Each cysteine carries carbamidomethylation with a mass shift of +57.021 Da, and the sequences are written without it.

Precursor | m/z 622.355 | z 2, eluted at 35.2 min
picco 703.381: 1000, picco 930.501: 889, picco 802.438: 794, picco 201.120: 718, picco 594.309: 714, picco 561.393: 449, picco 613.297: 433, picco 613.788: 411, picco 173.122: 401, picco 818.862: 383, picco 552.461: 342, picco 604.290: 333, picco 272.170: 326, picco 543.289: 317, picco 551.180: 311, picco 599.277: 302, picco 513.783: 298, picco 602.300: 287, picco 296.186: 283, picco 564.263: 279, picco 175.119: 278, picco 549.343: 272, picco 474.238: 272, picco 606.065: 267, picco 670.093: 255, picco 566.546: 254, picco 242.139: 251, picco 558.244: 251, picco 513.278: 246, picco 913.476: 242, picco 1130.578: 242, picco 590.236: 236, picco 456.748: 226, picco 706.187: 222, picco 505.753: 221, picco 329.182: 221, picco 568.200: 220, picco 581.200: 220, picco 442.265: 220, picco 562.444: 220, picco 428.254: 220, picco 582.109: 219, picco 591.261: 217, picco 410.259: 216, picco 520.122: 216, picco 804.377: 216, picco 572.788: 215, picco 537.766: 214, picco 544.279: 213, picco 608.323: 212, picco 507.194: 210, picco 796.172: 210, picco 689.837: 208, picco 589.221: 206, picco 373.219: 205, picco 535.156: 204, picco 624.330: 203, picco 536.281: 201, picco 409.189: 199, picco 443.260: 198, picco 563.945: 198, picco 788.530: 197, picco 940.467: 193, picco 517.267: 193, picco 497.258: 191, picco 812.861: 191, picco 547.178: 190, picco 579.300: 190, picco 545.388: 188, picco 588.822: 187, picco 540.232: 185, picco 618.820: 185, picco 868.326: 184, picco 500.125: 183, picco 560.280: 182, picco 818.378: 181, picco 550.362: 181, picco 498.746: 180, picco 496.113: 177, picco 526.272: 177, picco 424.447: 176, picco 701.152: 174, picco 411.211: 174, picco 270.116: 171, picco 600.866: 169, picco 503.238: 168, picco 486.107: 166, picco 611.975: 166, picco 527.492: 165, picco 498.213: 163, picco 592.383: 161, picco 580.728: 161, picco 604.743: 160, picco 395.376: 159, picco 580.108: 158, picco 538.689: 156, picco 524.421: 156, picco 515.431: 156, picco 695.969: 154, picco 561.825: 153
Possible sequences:
* LSLQVTQTTPR [0.99]
Modified residues: none; Intensity explained: 21%; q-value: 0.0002; Organism: Toxoplasma gondii; Precursor neutral mass: 1242.695 Da
Peak identities:
| m/z | ion |
|---|---|
| 175.119 | y(1)+ |
| 272.170 | y(2)+ |
| 373.219 | y(3)+ |
| 703.381 | y(6)+ |
| 802.438 | y(7)+ |
| 930.501 | y(8)+ |
| 201.120 | b(2)+ |
| 442.265 | b(4)+ |
| 913.476 | y(8)-NH3+ |
| 456.748 | y(8)-H2O++ |
| 513.783 | y(9)-NH3++ |
| 329.182 | int. SLQ |

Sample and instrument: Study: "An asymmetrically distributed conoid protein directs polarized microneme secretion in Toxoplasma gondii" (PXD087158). Sample species: Toxoplasma gondii ME49. Sample conditions: extract: streptavidin enrichment of biotinylated proteins, in-gel tryptic digest. The digesting enzyme was trypsin.